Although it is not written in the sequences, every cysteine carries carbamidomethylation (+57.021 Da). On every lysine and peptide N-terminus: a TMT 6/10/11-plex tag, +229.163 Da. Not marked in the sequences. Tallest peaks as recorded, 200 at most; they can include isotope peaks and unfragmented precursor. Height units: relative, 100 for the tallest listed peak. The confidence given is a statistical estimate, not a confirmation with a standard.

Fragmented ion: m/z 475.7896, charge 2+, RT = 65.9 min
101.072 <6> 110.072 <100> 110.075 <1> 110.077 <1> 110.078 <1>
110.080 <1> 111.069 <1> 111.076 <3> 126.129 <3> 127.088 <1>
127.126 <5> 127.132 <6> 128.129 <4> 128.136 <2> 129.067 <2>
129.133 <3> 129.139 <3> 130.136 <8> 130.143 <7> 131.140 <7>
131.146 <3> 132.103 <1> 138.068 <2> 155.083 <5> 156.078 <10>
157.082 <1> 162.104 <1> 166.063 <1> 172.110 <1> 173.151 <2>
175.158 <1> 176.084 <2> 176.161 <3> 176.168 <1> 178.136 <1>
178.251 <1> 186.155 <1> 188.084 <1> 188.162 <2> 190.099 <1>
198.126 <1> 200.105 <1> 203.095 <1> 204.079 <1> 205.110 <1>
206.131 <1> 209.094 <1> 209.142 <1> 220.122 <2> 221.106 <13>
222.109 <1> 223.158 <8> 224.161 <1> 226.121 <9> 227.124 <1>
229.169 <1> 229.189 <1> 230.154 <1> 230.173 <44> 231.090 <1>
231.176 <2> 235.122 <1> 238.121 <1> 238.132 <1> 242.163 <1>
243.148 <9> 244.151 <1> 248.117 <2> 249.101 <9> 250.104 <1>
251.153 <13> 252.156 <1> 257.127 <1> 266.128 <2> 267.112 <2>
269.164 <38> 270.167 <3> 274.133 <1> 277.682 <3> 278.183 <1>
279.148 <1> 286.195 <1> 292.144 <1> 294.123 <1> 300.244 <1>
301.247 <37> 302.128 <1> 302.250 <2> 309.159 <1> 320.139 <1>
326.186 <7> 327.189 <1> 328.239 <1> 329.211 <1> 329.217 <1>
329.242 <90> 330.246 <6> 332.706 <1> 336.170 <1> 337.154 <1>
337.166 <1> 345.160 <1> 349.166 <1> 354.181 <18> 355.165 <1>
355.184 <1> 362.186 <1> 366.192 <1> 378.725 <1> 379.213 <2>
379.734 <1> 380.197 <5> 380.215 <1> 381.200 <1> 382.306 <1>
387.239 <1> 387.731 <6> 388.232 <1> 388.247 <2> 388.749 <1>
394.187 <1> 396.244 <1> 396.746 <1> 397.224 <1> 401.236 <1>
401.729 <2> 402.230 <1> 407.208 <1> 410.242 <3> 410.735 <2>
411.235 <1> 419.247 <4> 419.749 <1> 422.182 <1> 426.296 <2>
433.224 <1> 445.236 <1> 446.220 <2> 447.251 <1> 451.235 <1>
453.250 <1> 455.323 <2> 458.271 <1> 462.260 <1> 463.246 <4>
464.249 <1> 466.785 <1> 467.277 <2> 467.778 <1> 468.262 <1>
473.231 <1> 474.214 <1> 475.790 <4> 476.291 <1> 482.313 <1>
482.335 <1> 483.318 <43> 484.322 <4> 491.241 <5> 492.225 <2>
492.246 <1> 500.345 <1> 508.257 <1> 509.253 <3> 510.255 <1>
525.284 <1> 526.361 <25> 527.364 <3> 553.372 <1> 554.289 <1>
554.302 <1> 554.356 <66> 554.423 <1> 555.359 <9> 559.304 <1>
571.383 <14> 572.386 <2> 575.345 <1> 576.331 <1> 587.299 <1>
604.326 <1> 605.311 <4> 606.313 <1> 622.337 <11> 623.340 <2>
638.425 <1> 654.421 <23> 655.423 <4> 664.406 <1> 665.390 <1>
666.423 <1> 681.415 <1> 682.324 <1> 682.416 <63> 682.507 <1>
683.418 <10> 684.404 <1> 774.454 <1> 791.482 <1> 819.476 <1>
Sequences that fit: {"VPGAQHL": "99%"}
Error: +10.3 ppm; Bond coverage: 6 of 6; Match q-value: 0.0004; Protein: Carbon monoxide dehydrogenase (Dhaf_2798, B8FXA3); Precursor neutral mass: 949.565 Da; Cleavage: one end was not made by the enzyme; Order not fixed by the main ion series: none
Peak identities: 101.072 -> imm. Q | 110.072 -> imm. H | 126.129 -> tag reporter | 127.088 -> internal PG-CO | 127.126 -> tag reporter | 127.132 -> tag reporter | 128.129 -> tag reporter | 128.136 -> tag reporter | 129.067 -> internal GA | 129.133 -> tag reporter | 129.139 -> tag reporter | 130.136 -> tag reporter | 130.143 -> tag reporter | 131.140 -> tag reporter | 131.146 -> tag reporter | 132.103 -> y1 | 155.083 -> internal PG | 172.110 -> internal AQ-CO | 200.105 -> internal AQ | 226.121 -> y4-NH3(2+) | 230.173 -> cleaved tag | 231.176 -> cleaved tag isotope | 238.132 -> internal QH-CO | 251.153 -> y2-H2O | 252.156 -> y2-H2O isotope | 257.127 -> internal GAQ | 266.128 -> internal QH | 269.164 -> y2 | 270.167 -> y2 isotope | 301.247 -> a1 | 302.250 -> a1 isotope | 329.242 -> b1 | 330.246 -> b1 isotope | 337.166 -> internal AQH | 354.181 -> internal PGAQ | 355.184 -> internal PGAQ isotope | 379.213 -> y3-H2O | 380.197 -> y3-NH3 | 380.215 -> y3-H2O isotope | 381.200 -> y3-NH3 isotope | 394.187 -> internal GAQH | 397.224 -> y3 | 401.236 -> b6-H2O(2+) | 401.729 -> b6-NH3(2+) | 402.230 -> b6-NH3(2+) isotope | 410.242 -> b6(2+) | 426.296 -> b2 | 451.235 -> y4-NH3 | 455.323 -> a3 | 466.785 -> prec-H2O(2+) | 467.277 -> prec-NH3(2+) | 467.778 -> prec-NH3(2+) isotope | 468.262 -> y4 | 475.790 -> prec(2+) | 476.291 -> prec(2+) isotope | 483.318 -> b3 | 484.322 -> b3 isotope | 491.241 -> internal PGAQH | 492.246 -> internal PGAQH isotope | 508.257 -> y5-NH3 | 525.284 -> y5 | 526.361 -> a4 | 527.364 -> a4 isotope | 554.356 -> b4 | 555.359 -> b4 isotope | 605.311 -> y6-NH3 | 606.313 -> y6-NH3 isotope | 622.337 -> y6 | 623.340 -> y6 isotope | 654.421 -> a5 | 655.423 -> a5 isotope | 664.406 -> b5-H2O | 665.390 -> b5-NH3 | 682.416 -> b5 | 683.418 -> b5 isotope | 791.482 -> a6 | 819.476 -> b6

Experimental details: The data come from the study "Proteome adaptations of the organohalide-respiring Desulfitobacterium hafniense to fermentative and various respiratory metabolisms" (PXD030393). This one is from Desulfitobacterium hafniense DCB-2. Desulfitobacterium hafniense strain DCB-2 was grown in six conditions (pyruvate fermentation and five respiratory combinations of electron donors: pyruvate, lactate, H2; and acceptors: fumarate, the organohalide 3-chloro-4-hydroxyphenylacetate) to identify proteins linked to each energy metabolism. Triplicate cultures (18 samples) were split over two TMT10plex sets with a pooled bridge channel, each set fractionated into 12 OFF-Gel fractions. Recorded for this sample: strain: DCB-2; material: cells; extract: OFF-Gel peptide fraction; fraction: 10. Protein digestion was performed with trypsin. Data were collected with HCD fragmentation on Orbitrap Fusion Lumos.